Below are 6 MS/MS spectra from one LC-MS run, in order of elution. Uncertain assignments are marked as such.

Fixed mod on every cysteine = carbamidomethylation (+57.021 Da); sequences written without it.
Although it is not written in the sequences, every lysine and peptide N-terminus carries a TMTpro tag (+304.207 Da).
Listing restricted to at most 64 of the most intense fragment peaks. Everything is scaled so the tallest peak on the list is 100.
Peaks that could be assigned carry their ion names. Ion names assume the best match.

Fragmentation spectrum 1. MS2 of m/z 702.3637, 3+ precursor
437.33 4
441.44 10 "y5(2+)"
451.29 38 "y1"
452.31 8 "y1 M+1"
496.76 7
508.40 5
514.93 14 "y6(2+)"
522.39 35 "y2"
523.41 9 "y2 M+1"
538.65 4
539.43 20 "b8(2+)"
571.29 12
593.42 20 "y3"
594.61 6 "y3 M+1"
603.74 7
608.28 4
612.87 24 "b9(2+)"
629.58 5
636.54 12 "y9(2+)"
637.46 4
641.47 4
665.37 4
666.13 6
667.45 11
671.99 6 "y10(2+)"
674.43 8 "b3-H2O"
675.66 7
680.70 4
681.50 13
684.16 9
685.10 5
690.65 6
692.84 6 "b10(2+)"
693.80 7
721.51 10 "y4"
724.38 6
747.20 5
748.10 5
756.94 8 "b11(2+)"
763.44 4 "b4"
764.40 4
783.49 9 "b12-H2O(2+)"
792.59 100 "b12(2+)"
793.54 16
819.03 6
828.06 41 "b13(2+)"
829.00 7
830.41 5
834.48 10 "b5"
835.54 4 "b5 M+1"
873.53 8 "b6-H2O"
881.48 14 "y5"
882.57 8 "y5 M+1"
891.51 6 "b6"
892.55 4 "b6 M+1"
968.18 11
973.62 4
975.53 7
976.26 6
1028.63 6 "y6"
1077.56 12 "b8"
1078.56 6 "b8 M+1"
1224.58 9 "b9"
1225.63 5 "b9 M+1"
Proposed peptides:
- NWSAAGN[+0.9840]AFCQAAK, 80%
- N[+0.9840]WSAAGNAFCQAAK, 15%
Too few site-determining ions to place the modification firmly.
Organism: Homo sapiens
Neutral mass: 2104.069 Da

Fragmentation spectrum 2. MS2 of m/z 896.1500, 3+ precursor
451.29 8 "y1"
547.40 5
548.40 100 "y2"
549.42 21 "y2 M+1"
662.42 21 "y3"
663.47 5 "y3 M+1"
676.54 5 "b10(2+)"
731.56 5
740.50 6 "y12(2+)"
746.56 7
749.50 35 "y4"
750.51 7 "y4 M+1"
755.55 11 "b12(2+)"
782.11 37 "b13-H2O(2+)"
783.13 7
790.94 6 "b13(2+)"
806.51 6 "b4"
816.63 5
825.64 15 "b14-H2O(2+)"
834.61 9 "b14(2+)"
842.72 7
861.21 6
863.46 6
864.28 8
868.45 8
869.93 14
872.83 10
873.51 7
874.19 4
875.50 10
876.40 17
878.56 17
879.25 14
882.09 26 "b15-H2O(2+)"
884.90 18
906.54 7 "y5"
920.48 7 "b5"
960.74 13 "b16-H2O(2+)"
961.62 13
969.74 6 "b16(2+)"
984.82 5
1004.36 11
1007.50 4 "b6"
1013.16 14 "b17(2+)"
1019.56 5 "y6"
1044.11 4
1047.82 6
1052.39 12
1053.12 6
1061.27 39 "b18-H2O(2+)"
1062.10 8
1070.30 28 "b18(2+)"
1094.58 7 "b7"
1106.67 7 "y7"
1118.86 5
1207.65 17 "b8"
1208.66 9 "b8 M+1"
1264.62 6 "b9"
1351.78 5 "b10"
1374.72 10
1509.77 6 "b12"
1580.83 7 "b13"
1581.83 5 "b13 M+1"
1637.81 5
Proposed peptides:
- EQLMNSSLGSGTASLR[+0.9840]SNPK, 90%
Matched intensity: 66%
Organism: Homo sapiens
Neutral mass: 2685.428 Da
Stretches of unproven order: E1-M4, G11-T12

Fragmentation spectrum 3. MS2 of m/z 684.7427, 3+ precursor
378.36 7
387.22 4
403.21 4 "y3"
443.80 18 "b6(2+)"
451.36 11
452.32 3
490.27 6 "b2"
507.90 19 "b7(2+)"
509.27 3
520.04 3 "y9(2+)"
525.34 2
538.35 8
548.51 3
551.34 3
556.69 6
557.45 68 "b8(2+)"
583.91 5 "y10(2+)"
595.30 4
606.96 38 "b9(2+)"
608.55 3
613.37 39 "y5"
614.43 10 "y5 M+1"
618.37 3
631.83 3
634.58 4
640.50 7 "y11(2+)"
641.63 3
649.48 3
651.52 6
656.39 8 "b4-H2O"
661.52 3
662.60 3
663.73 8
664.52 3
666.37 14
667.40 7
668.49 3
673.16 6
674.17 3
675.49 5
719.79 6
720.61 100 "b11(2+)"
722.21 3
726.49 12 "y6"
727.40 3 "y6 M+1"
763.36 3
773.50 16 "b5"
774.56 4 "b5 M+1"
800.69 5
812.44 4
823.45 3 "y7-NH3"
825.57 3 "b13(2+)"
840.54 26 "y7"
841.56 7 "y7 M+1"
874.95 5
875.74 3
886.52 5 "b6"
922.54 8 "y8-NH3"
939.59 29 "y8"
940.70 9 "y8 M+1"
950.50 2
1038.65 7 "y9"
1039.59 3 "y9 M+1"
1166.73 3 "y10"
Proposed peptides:
- GQPSVLQVVNLPIVER, 99%
Matched intensity: 74%
Organism: Homo sapiens
Neutral mass: 2051.206 Da
Stretches of unproven order: G1-Q2, P3-V5, P12-I13, V14-R16

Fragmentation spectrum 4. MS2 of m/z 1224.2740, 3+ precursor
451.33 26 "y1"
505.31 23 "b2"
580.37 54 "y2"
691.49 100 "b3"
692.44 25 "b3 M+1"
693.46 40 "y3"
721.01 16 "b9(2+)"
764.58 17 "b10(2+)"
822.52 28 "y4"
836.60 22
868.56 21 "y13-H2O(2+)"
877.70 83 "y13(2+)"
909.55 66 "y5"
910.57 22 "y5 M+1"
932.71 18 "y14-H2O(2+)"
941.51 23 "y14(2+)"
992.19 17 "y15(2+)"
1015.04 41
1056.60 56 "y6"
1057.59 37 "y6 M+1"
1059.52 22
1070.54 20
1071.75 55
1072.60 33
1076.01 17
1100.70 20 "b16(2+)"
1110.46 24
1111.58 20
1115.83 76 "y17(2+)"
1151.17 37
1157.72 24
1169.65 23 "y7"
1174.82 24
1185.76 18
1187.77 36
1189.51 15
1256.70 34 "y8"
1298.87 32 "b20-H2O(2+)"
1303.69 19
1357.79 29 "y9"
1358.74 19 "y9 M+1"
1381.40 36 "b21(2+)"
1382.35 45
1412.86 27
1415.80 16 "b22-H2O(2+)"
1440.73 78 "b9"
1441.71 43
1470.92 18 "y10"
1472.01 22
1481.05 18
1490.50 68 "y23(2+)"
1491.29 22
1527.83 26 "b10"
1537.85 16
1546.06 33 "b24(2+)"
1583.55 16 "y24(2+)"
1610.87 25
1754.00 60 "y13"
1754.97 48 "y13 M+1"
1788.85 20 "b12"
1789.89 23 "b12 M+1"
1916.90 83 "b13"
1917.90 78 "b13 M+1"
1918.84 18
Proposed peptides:
- TVWPCYDDVSCTQPDALTSLFSEIEK via the M+1 peak, 98%
Matched intensity: 70%
Organism: Homo sapiens
Neutral mass: 3669.800 Da (M+1 peak)
Stretches of unproven order: T1-V2, P4-V9, P14-A16

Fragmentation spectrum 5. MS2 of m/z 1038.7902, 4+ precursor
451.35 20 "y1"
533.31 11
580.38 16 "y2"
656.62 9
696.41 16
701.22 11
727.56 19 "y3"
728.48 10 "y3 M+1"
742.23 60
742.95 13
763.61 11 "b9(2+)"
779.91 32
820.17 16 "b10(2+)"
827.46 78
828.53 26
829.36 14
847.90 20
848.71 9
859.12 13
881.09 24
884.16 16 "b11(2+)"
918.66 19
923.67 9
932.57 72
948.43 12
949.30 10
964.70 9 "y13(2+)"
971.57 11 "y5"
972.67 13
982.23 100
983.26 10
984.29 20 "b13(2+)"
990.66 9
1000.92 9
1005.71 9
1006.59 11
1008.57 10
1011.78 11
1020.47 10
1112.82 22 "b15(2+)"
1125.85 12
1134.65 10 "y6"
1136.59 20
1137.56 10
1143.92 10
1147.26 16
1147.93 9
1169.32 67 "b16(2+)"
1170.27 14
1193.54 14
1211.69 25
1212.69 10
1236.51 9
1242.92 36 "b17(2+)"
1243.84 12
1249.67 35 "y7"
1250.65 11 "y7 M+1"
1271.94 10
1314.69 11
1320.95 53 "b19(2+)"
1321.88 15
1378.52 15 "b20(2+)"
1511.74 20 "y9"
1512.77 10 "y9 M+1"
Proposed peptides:
- KLPGYTDAALQEAQEIFGVDFDYDEFEK via the M+1 peak, 99%
Matched intensity: 34%
Organism: Homo sapiens
Neutral mass: 4151.132 Da (M+1 peak)
Stretches of unproven order: K1-A9, E12-A13, Q14-E15, G18-V19, D24-E25

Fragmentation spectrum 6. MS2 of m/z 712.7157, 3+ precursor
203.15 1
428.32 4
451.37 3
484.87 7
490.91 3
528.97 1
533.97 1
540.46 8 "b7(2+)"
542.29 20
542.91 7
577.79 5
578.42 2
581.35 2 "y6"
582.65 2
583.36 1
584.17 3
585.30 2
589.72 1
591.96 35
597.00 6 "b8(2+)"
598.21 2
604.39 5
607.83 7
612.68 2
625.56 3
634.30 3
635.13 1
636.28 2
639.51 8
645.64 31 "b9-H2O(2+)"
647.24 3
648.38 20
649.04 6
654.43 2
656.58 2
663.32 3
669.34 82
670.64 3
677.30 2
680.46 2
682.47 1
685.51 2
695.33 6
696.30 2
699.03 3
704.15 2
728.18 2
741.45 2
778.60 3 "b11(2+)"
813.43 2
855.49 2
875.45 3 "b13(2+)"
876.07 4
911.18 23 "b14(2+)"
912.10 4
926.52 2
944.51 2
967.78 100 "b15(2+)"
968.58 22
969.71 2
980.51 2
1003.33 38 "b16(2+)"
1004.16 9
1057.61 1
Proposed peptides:
- FDLGQDVIDFTGHALAL, 99%
Matched intensity: 40%
Neutral mass: 2135.125 Da
Stretches of unproven order: F1-V7, D9-T11, G12-H13

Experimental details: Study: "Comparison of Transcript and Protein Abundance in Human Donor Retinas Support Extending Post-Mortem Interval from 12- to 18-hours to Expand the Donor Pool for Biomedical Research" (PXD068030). The sample was taken from Homo sapiens. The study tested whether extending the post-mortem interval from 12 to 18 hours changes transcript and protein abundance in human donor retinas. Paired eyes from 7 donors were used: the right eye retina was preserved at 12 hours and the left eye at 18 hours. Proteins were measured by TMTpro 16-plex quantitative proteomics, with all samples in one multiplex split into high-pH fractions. Conditions of this sample: material: retina (macular punch inferior to fovea); mixed in multiplex: post-mortem interval 12 h and 18 h, 7 donors; fraction: high pH fraction 29% acetonitrile. Protease for the digest: trypsin. Setup: Orbitrap Eclipse, CID. Expect fragment mass errors of up to 0.5 m/z.